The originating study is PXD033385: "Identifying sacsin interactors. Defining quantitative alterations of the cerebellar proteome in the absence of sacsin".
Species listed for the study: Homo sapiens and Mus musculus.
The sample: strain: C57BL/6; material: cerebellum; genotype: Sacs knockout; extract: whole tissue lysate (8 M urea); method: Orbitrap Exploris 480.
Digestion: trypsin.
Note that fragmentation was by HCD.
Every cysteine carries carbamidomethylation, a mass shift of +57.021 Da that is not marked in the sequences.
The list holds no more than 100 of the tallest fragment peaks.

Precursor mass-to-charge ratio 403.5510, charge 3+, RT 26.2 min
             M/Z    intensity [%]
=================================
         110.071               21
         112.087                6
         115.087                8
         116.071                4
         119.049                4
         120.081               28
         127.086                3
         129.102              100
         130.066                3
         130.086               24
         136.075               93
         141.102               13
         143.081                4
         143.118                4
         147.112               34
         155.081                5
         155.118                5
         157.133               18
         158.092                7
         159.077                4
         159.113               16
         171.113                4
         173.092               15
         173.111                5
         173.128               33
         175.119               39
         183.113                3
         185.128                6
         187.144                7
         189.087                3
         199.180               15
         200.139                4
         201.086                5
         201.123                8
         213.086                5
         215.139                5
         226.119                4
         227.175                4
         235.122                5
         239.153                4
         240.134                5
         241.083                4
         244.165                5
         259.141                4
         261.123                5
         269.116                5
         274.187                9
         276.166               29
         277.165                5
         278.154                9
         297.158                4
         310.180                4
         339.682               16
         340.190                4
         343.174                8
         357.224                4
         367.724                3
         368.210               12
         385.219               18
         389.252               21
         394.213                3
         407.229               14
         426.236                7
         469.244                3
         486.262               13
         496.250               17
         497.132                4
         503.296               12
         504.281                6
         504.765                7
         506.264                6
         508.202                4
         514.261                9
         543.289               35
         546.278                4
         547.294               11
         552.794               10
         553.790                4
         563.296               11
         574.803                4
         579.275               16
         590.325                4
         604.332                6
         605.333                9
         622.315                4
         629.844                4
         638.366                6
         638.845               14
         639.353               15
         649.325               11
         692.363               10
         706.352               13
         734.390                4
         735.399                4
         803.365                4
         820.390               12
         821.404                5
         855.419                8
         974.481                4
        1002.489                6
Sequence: SLRADYNLTR, 99%
Molecular formula: C51H85N17O17; Monoisotopic mass: 1207.6309 Da; Mass error: +0.2 ppm; Intensity explained: 34%; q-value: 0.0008; Residues the ladder does not order: S1-L2, A4-D5
Peak identities:
| m/z | ion |
|---|---|
| 112.087 | immonium R-NH3 |
| 136.075 | immonium Y |
| 158.092 | y1-NH3 |
| 173.128 | a2 |
| 175.119 | y1 |
| 183.113 | b2-H2O |
| 201.123 | b2 |
| 259.141 | y2-NH3 |
| 276.166 | y2 |
| 343.174 | RAD internal |
| 357.224 | b3 |
| 389.252 | y3 |
| 496.250 | y8-NH3(2+) |
| 503.296 | y4 |
| 504.765 | y8(2+) |
| 543.289 | b5 |
| 552.794 | y9-NH3(2+) |
| 649.325 | y5-NH3 |
| 706.352 | b6 |
| 803.365 | b7-NH3 |
| 820.390 | b7 |